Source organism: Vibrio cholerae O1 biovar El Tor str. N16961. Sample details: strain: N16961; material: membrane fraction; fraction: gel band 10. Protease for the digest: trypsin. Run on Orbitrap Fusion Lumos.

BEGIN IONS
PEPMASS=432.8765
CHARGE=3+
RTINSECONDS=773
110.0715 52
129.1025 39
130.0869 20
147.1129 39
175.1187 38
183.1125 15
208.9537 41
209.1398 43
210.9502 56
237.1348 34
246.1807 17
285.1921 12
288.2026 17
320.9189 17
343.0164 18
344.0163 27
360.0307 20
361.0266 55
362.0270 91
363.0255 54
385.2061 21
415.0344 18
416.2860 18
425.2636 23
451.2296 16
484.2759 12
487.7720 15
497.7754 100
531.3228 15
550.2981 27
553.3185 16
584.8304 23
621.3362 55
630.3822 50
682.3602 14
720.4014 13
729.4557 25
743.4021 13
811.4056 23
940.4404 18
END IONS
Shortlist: {"LNEEEEQHLR": "firm"}
Molecular formula: C53H85N17O21; Calculated mass: 1295.6106 Da; Backbone bonds with an ion: 7 of 9; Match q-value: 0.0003; Species: Vibrio cholerae; Neutral mass: 1295.608 Da
Ion assignments: 175.1187 -> y1 +R | 288.2026 -> y2 +L | 425.2636 -> y3 +H | 553.3185 -> y4 +Q | 682.3602 -> y5 +E | 811.4056 -> y6 +E | 940.4404 -> y7 +E | 110.0715 -> immonium H
Likely co-fragmented peptide: HVVDVAVK, charge 2, m/z 433.76; its peaks: 147.1129 -> y1 | 237.1348 -> b2 | 246.1807 -> y2 | 416.2860 -> y4 | 451.2296 -> b4 | 550.2981 -> b5 | 621.3362 -> b6 | 630.3822 -> y6 | 720.4014 -> b7